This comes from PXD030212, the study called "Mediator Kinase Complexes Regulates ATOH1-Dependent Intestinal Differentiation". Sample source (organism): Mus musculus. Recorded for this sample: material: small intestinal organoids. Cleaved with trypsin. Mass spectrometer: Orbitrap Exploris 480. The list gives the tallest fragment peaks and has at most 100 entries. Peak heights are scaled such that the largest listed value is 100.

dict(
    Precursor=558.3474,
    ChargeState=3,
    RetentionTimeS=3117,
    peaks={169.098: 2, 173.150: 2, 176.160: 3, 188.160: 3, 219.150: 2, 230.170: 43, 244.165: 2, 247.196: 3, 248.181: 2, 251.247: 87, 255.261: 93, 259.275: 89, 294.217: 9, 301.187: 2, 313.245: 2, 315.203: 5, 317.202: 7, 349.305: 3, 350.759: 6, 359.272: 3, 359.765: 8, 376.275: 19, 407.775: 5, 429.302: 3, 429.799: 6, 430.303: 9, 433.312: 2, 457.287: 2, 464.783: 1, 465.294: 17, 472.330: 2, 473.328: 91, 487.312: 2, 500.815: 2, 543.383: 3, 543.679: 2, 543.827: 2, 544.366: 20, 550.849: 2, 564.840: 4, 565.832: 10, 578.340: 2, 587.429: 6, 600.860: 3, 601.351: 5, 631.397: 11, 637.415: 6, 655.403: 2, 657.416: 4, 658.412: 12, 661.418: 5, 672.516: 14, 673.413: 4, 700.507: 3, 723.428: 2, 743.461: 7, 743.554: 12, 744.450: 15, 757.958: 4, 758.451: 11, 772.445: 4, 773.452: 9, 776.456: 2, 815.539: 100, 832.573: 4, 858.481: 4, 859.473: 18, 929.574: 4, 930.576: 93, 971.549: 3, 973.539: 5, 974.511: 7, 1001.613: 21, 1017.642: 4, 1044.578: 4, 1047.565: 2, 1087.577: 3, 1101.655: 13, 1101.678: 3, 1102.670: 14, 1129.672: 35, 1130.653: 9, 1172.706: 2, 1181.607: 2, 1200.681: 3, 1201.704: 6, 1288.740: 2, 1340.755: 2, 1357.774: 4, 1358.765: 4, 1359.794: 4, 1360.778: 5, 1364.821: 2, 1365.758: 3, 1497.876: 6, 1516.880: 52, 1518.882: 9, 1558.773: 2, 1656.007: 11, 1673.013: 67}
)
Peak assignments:
376.28: y1
473.33: y2
544.37: y3
673.41: y4
744.45: y5
859.47: y6
587.43: b1
294.22: b1++
700.51: b2
350.76: b2++
407.78: b3++
929.57: b4
465.29: b4++
500.82: b5++
1129.67: b6
1200.68: b7
600.86: b7++
672.52: a2
1172.71: a7
1673.01: precursor
230.17: cleaved tag
Proposed peptide: (+229.16)-K(+229.16)LNDAQ(+0.98)APK(+229.16)
Certainty: 0.95
Molecular formula: C66[13C]12H132N15[15N]3O21; Calculated monoisotopic mass: 1672.0128 Da; Precursor mass error: +4.5 ppm; Backbone bonds with an ion: 8 of 8; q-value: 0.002; From protein: Immunoglobulin G-binding protein A (spa, P38507); Taxon: Staphylococcus aureus